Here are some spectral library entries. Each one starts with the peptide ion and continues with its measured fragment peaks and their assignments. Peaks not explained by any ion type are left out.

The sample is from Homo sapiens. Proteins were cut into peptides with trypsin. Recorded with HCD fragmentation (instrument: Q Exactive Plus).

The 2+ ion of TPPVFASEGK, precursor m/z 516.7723
120.081 | 82 = imm. F
129.103 | 171 = y(1)-H2O
130.087 | 43 = y(1)-NH3
147.113 | 79 = y(1)
169.134 | 199 = internal PV-CO
171.113 | 897 = a(2)
181.097 | 48 = b(2)-H2O
197.128 | 161 = internal PV
199.108 | 356 = b(2)
204.134 | 202 = y(2)
294.184 | 48 = internal PPV
296.162 | 51 = b(3)
344.197 | 75 = internal PVF
415.237 | 45 = internal PVFA
417.723 | 165 = y(8)++
420.209 | 147 = y(4)
457.242 | 45 = y(9)-H2O++
466.249 | 438 = y(9)++
491.249 | 113 = y(5)
502.268 | 43 = internal PVFAS
631.313 | 59 = internal PVFASE
638.314 | 357 = y(6)
737.383 | 137 = y(7)
816.433 | 49 = y(8)-H2O
834.437 | 999 = y(8)
931.495 | 66 = y(9)
Estimated probability: 0.99

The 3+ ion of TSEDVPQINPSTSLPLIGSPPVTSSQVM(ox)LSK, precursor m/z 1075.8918
226.119 | 220 = internal PQ
234.146 | 102 = y(2)
294.182 | 56 = internal PPV
324.227 | 57 = internal LPL
332.110 | 67 = internal SED
339.203 | 173 = internal PQI
415.145 | 57 = b(4)-H2O
433.156 | 320 = b(4)
453.247 | 280 = internal PQIN
494.262 | 57 = y(4)
504.233 | 191 = a(5)
514.216 | 173 = b(5)-H2O
532.225 | 293 = b(5)
593.328 | 53 = y(5)
596.816 | 103 = y(11)++
600.297 | 79 = internal PVTSSQ
613.346 | 226 = y(12)-CH4SO++
645.343 | 999 = y(12)++
757.341 | 55 = b(7)
808.408 | 96 = y(7)
831.460 | 73 = y(8)-CH4SO
870.424 | 178 = b(8)
878.986 | 74 = y(17)++
895.455 | 72 = y(8)
984.464 | 135 = b(9)
996.500 | 210 = y(9)
1128.633 | 73 = y(11)-CH4SO
1192.623 | 224 = y(11)
1226.671 | 190 = y(24)-NH3++
1289.677 | 702 = y(12)
1369.736 | 173 = y(14)-CH4SO
1376.708 | 153 = y(13)
1415.729 | 76 = y(14)-H2O
1433.735 | 384 = y(14)
1452.710 | 61 = b(14)-NH3
1469.718 | 108 = b(14)
1546.808 | 75 = y(15)
1738.915 | 56 = y(17)-H2O
1756.972 | 199 = y(17)
Estimated probability: 0.99

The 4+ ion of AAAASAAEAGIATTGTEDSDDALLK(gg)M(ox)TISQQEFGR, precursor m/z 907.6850
257.161 | 115 = a(4)
272.123 | 92 = internal AAE
285.157 | 247 = b(4)
301.150 | 145 = internal AAAS
329.147 | 71 = internal AEAG
344.194 | 66 = a(5)
354.178 | 317 = b(5)-H2O
372.189 | 224 = b(5)
379.210 | 230 = y(3)
425.215 | 188 = b(6)-H2O
443.226 | 198 = b(6)
508.253 | 201 = y(4)
514.264 | 137 = b(7)
625.299 | 66 = b(8)-H2O
636.311 | 220 = y(5)
643.308 | 160 = b(8)
714.341 | 144 = b(9)
727.860 | 110 = y(11)++
753.355 | 116 = b(10)-H2O
764.371 | 194 = y(6)
771.366 | 331 = b(10)
784.400 | 113 = y(12)++
851.401 | 999 = y(7)
884.450 | 157 = b(11)
964.490 | 258 = y(8)
1035.016 | 70 = y(17)++
1065.535 | 362 = y(9)
1092.525 | 112 = y(18)++
1207.561 | 73 = y(20)++
1212.572 | 430 = y(10)
1236.082 | 103 = y(21)++
1286.609 | 85 = y(22)++
1328.123 | 65 = y(23)-H2O++
1454.707 | 305 = y(11)
1503.797 | 100 = y(12)-CH4SO
1567.800 | 219 = y(12)
1680.880 | 69 = y(13)
Estimated probability: 0.99